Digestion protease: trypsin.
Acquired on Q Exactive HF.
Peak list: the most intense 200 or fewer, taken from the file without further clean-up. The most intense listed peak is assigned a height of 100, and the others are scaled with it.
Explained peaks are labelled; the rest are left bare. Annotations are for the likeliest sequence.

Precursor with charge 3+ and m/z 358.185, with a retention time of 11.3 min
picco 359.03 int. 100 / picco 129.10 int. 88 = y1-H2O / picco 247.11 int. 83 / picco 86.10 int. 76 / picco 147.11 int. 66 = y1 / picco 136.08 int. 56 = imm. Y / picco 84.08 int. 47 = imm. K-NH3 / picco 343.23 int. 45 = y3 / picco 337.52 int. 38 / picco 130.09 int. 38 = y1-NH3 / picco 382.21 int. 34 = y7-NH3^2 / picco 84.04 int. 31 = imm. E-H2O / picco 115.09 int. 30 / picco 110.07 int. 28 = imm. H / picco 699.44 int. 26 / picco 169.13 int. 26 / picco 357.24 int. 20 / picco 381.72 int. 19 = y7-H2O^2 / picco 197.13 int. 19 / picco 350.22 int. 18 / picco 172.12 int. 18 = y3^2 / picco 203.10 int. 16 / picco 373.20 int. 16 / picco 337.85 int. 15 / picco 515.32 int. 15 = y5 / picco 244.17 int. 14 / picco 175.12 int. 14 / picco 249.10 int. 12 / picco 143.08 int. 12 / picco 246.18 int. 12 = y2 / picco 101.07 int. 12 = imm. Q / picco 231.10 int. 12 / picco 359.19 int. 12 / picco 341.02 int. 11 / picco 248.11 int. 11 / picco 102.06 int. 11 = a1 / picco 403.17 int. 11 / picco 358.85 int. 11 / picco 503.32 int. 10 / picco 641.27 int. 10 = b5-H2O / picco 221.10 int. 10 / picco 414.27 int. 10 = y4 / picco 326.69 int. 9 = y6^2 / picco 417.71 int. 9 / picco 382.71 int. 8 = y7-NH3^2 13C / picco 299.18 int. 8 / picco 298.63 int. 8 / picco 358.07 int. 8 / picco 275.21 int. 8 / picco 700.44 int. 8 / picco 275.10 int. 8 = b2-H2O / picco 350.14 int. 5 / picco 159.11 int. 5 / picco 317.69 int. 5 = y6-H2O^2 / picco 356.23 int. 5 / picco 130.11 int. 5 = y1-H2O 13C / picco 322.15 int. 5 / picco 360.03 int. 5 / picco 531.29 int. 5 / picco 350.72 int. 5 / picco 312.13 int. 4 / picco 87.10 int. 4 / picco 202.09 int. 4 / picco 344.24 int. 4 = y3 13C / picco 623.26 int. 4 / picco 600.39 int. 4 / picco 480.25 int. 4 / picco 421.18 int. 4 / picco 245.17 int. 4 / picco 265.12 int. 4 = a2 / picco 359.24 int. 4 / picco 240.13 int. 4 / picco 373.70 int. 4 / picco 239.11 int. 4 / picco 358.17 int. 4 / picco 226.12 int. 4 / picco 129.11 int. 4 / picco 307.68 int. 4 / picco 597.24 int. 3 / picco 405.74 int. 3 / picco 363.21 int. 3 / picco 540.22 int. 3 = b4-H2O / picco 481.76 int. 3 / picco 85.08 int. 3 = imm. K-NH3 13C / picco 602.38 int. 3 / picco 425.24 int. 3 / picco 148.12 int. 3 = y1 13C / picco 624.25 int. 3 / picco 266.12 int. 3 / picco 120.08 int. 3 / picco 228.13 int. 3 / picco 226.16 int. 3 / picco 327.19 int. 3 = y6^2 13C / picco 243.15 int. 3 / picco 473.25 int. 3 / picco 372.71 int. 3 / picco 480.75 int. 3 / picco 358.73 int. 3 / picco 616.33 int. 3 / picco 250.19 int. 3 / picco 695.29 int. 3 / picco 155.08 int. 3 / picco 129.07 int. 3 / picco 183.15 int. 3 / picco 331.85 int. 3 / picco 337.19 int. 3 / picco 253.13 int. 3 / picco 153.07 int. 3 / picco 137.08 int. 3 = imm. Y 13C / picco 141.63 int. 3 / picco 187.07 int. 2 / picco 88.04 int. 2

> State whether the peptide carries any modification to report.
The answer is no.

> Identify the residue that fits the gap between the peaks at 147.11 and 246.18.
The residue matching the gap of 99.07 is valine (V), residue mass 99.07.

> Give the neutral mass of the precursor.
The neutral mass is 1071.533 Da, from (m/z − 1.00728) × 3.

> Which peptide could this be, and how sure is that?
* EYQHTAPVK (prob. 99%)